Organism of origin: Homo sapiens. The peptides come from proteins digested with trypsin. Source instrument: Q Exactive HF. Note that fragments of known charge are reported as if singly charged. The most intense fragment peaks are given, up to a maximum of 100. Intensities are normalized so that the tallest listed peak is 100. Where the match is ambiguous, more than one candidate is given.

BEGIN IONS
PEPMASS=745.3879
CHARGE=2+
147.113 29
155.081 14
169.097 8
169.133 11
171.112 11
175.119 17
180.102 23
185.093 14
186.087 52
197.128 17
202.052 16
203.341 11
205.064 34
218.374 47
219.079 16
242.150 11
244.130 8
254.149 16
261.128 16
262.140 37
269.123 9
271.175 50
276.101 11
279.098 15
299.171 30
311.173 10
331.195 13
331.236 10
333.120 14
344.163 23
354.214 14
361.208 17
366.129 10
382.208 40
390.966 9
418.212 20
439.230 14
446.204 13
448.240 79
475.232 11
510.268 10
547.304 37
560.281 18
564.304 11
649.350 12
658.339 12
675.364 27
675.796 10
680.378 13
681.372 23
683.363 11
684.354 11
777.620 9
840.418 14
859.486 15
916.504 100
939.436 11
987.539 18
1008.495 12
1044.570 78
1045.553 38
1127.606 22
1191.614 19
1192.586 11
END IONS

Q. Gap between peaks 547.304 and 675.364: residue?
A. That is a gap of 128.060, so it matches glutamine (Q) (residue mass 128.059).

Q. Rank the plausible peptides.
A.
#1 GAGLM[Oxidation]GAGIAQVSVDK: secure

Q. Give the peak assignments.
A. 916.504 is y9, 448.240 is y4, 1044.570 is y11, 186.087 is b3, 271.175 is a4, 382.208 is b5-64, 262.140 is y2, 547.304 is y5, 205.064 is int(M[Oxidation]G), 299.171 is b4, 147.113 is y1, 675.364 is y6, 1127.606 is y12-64, 418.212 is a5, 1191.614 is y12, 987.539 is y10, 361.208 is y3, 261.128 is int(LM[Oxidation]), 859.486 is y8, 333.120 is int(M[Oxidation]GAG), 439.230 is b6-64, 446.204 is b5, 658.339 is y6-17, 276.101 is int(M[Oxidation]GA), 242.150 is int(AGL), 171.112 is int(GL), 510.268 is b7-64, 244.130 is y2-18

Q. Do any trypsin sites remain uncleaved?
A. None.

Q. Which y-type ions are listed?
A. y1, y2, y3, y4, y5, y6, y8, y9, y10, y11 and y12.

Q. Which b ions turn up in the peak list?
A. b3, b4 and b5.